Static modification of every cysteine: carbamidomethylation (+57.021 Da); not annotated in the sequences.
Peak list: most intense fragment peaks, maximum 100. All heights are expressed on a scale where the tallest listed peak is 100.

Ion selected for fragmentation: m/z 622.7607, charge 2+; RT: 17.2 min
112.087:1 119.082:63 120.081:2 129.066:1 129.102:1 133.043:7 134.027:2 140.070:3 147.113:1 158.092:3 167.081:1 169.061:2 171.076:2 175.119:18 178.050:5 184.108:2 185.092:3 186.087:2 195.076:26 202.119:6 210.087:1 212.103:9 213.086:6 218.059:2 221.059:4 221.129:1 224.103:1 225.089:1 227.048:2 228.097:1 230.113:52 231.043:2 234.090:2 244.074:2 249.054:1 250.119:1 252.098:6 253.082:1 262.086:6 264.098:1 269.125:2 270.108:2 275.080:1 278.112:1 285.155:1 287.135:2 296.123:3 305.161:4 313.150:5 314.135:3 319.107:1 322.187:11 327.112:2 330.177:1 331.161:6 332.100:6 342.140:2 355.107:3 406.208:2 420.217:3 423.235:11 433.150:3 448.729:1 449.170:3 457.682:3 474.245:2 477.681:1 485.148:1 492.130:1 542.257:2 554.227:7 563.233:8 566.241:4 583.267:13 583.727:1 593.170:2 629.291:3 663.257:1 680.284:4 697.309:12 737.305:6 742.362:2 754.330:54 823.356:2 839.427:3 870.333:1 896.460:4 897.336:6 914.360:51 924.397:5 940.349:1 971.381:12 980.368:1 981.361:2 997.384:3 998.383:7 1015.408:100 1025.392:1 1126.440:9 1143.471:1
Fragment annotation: 175.119 y1, 322.187 y2, 423.235 y3, 583.267 y4, 697.309 y5, 754.330 y6, 914.360 y7, 457.682 y7^2+, 1015.408 y8, 1143.471 y9, 230.113 b2, 331.161 b3, 158.092 y1-NH3, 305.161 y2-NH3, 406.208 y3-NH3, 566.241 y4-NH3, 680.284 y5-NH3, 737.305 y6-NH3, 897.336 y7-NH3, 449.170 y7-NH3^2+, 998.383 y8-NH3, 1126.440 y9-NH3, 563.233 y9-H2O^2+, 212.103 b2-H2O, 213.086 b2-NH3, 313.150 b3-H2O, 314.135 b3-NH3, 202.119 a2, 218.059 int. CG, 234.090 int. TC-CO, 244.074 int. TC-H2O, 262.086 int. TC, 275.080 int. NC, 319.107 int. TCG, 332.100 int. CGN, 433.150 int. TCGN, 492.130 int. CGNC, 112.087 R-NH3 immonium, 120.081 F immonium, 133.043 C(cam) immonium
Candidate: TQTCGNCTFR (confidence 0.99)
Formula: C48H77N17O18S2 | Precursor error: -0.4 ppm | Bonds covered: 9 of 9 | Precursor neutral mass: 1243.507 Da

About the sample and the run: Sample details: run type: standard. Spectra were acquired by HCD fragmentation. These are synthetic peptides, not a digest.